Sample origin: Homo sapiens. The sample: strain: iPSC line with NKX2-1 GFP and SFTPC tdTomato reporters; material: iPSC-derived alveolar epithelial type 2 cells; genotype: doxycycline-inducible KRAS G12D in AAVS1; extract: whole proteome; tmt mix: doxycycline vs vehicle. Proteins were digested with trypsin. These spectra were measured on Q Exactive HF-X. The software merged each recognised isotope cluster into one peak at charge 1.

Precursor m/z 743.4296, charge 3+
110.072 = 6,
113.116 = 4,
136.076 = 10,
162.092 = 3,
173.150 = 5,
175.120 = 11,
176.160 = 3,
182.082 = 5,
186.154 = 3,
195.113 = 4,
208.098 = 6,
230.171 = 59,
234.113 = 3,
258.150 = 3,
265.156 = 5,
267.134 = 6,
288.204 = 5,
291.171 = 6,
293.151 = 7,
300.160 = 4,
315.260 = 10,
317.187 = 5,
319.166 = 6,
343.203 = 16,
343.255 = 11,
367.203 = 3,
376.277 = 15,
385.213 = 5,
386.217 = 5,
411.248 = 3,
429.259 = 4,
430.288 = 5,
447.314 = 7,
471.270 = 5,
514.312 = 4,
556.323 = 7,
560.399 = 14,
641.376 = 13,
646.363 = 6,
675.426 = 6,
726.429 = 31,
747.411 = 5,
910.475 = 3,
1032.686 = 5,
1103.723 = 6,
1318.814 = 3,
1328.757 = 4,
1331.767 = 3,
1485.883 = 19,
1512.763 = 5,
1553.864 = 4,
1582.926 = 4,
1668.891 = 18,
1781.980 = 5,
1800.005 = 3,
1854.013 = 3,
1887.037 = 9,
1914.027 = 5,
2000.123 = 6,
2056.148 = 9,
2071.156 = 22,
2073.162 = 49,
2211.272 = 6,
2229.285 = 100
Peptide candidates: {"[TMT6plex]-LSSETYSQAK[TMT6plex]DLAK[TMT6plex]": "almost certain"}
Elemental formula: C90[13C]12H169N20[15N]3O31 | Theoretical neutral mass: 2227.2668 Da | Mass error: +0.1 ppm | Matched intensity: 31% | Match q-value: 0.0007 | From protein: RNA cytosine C(5)-methyltransferase NSUN2 (NSUN2, Q08J23) | Organism: Homo sapiens | Observed mass: 2227.267 Da
Ions assigned: y1 +K[TMT6plex] = 376.277, y2 +A = 447.314, y3 +L = 560.399, y4 +D = 675.426, y5 +K[TMT6plex] = 1032.686, y6 +A = 1103.723, y8 +SQ = 1318.814, y10 +TY = 1582.926, b1 +[TMT6plex]-L = 343.255, b2 +S = 430.288, b4 +SE = 646.363, b5 +T = 747.411, b6 +Y = 910.475, b10 = 1553.864, b11 +D = 1668.891, b12 +L = 1781.980, a1 = 315.260, Y immonium = 136.076, intact tag = 230.171